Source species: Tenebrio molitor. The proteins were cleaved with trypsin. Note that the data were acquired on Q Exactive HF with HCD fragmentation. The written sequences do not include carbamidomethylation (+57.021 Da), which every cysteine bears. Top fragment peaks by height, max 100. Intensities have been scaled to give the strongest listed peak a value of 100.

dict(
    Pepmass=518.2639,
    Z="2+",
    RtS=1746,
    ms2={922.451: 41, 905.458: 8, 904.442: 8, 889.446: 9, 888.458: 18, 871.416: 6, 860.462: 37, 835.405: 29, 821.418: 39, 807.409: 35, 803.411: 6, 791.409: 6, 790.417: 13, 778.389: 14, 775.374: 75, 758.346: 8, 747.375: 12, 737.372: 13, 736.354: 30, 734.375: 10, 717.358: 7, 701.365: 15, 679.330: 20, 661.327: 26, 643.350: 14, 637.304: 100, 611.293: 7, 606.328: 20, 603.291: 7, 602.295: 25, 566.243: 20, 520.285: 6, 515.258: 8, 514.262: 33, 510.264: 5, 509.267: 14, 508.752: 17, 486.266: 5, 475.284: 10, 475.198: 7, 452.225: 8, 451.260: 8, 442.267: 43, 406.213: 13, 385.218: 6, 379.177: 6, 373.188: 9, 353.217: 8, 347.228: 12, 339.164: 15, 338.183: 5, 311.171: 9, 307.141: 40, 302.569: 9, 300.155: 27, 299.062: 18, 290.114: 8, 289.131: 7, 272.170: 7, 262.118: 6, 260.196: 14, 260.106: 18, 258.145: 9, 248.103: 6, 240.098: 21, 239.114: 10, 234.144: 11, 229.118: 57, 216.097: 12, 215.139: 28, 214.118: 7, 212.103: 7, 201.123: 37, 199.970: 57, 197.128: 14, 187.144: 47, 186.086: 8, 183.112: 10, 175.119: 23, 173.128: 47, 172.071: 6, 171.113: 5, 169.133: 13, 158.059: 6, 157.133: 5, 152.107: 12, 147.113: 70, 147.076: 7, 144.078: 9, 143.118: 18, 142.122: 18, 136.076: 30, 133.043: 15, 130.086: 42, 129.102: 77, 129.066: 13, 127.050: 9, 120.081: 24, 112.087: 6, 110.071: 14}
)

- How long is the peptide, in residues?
  Number of residues: 9.

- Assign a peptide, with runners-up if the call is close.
  LDAVGQYNR
Assignment confidence: firm

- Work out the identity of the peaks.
  112.087 [R-NH3 immonium], 136.076 [Y immonium], 175.119 [y1], 201.123 [a2], 229.118 [b2], 300.155 [b3], 452.225 [y3], 637.304 [y5], 807.409 [y7]

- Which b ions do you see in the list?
  b2 and b3.

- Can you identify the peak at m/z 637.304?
  The ion y5 gives the peak at m/z 637.304; it corresponds to the last 5 residues (GQYNR), charge 1+.

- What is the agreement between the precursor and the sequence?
  We calculate m/z 518.2645, so the error is -1.2 ppm.